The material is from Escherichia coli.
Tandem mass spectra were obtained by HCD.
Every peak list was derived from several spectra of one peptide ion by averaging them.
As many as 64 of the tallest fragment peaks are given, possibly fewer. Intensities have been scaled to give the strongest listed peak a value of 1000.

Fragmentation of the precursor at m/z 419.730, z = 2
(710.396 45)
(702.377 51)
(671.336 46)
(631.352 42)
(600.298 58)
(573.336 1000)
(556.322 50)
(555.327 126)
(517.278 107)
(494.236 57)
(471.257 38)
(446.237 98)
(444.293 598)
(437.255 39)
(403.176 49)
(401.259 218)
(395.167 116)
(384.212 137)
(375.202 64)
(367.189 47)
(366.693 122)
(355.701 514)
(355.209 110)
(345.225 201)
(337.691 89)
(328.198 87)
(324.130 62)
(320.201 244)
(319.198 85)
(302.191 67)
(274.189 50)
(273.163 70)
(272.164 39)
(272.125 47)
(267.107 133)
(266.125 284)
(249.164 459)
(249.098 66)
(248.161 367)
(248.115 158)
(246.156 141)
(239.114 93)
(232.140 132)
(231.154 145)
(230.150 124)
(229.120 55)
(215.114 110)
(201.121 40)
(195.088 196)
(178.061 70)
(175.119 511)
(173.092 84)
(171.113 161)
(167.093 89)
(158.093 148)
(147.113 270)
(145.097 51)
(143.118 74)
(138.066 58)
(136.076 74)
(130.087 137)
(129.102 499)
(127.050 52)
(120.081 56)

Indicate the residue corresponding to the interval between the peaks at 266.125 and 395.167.
The two peaks differ by 129.042; this matches glutamate (E), residue mass 129.043.

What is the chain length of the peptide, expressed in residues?
Number of residues: 8.

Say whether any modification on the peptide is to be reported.
No, none to report.

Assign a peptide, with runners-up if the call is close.
AGHEVIGR 99%

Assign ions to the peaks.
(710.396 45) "y6"
(702.377 51) "?"
(671.336 46) "?"
(631.352 42) "?"
(600.298 58) "?"
(573.336 1000) "y5"
(556.322 50) "y5-H2O M+1"
(555.327 126) "y5-H2O"
(517.278 107) "?"
(494.236 57) "b5"
(471.257 38) "?"
(446.237 98) "?"
(444.293 598) "y4"
(437.255 39) "?"
(403.176 49) "?"
(401.259 218) "?"
(395.167 116) "b4"
(384.212 137) "y7²⁺"
(375.202 64) "?"
(367.189 47) "?"
(366.693 122) "?"
(355.701 514) "y6²⁺"
(355.209 110) "?"
(345.225 201) "y3"
(337.691 89) "?"
(328.198 87) "y3-NH3"
(324.130 62) "int. GHE"
(320.201 244) "?"
(319.198 85) "?"
(302.191 67) "?"
(274.189 50) "?"
(273.163 70) "?"
(272.164 39) "?"
(272.125 47) "?"
(267.107 133) "int. HE"
(266.125 284) "b3"
(249.164 459) "?"
(249.098 66) "int. HE-H2O"
(248.161 367) "?"
(248.115 158) "b3-H2O"
(246.156 141) "?"
(239.114 93) "int. HE-CO"
(232.140 132) "y2"
(231.154 145) "?"
(230.150 124) "?"
(229.120 55) "int. EV"
(215.114 110) "y2-NH3"
(201.121 40) "int. EV-CO"
(195.088 196) "int. GH"
(178.061 70) "?"
(175.119 511) "y1"
(173.092 84) "?"
(171.113 161) "int. IG"
(167.093 89) "int. GH-CO"
(158.093 148) "y1-NH3"
(147.113 270) "?"
(145.097 51) "?"
(143.118 74) "int. IG-CO"
(138.066 58) "?"
(136.076 74) "?"
(130.087 137) "?"
(129.102 499) "?"
(127.050 52) "?"
(120.081 56) "?"